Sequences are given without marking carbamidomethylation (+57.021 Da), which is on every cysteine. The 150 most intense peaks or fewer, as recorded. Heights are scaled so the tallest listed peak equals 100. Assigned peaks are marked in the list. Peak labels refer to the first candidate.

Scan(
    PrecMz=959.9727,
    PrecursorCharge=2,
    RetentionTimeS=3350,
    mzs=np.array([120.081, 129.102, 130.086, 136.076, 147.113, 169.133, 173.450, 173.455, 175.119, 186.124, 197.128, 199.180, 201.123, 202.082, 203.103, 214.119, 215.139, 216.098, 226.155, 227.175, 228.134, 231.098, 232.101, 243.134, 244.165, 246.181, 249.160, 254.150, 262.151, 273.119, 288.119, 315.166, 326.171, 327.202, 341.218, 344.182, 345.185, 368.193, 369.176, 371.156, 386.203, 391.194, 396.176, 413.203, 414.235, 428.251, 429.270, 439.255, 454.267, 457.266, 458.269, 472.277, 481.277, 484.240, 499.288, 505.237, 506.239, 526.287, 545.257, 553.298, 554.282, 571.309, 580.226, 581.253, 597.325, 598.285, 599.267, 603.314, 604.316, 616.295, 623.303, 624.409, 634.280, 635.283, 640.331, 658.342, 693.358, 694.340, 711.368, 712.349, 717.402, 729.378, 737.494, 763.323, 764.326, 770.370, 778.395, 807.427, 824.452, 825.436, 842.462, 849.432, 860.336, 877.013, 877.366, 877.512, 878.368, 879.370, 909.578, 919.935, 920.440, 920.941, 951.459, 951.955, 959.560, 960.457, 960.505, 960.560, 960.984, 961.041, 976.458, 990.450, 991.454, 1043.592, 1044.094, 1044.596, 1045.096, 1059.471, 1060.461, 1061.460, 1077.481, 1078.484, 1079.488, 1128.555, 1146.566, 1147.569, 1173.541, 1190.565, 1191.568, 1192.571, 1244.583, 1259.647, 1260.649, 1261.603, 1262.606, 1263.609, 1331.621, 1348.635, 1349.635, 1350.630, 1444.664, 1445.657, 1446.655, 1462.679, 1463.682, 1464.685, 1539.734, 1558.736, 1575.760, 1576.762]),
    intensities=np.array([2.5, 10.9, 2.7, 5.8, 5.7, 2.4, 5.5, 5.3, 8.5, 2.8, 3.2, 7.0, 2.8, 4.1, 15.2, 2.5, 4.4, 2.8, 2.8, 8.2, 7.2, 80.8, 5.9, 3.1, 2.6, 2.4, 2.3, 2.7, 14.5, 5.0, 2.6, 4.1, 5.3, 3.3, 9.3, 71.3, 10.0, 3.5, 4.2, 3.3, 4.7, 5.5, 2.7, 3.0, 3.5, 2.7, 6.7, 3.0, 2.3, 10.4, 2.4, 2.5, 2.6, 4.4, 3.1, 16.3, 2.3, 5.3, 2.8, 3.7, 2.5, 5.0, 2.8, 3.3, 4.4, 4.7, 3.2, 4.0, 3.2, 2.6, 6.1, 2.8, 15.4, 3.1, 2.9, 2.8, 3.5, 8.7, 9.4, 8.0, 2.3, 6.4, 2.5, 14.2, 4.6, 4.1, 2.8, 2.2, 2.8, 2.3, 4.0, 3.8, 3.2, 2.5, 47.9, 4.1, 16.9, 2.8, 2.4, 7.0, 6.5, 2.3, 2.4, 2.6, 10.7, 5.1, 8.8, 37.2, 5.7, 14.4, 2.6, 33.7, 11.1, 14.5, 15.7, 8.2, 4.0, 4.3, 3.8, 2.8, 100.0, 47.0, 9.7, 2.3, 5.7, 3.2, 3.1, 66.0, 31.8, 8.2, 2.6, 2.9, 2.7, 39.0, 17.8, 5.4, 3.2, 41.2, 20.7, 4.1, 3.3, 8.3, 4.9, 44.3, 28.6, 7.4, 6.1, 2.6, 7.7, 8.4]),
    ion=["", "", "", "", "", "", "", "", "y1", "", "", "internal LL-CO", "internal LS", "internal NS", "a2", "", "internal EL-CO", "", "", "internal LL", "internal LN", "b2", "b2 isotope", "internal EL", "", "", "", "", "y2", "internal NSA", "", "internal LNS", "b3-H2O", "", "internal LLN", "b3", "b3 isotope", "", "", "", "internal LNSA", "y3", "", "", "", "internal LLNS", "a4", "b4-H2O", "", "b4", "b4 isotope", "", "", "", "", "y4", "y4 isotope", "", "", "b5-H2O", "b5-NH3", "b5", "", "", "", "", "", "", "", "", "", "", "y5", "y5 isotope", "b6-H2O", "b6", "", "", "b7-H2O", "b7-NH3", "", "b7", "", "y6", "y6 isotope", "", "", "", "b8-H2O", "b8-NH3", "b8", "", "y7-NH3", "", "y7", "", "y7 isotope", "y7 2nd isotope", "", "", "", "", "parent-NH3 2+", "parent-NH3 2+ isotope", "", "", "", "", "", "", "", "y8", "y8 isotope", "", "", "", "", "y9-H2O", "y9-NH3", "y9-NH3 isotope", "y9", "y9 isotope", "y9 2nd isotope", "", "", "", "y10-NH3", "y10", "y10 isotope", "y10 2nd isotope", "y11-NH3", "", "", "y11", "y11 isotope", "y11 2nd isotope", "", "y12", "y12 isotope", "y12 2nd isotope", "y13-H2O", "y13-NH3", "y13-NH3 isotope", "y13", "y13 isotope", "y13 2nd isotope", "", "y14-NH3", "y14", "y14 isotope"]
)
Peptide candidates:
  TELLNSALSLNEENESR - very strong
PTMs: none | Calculated monoisotopic mass: 1917.9280 Da | Mass error: +1.5 ppm | Explained intensity: 75% | Bond coverage: 15 of 16 | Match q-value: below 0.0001 | Source protein: Response regulator BaeR-like (SMUL_2920, A0AA86AR03) | Location: 169-185 | Stretches of unproven order: T1-E2

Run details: The study's record names Sulfurospirillum multivorans and Sulfurospirillum cavolei NBRC 109482. The sample: material: cells; extract: crude extract, short SDS gel cleanup. For digestion, trypsin was used. Which instrument and fragmentation? Orbitrap Fusion and HCD.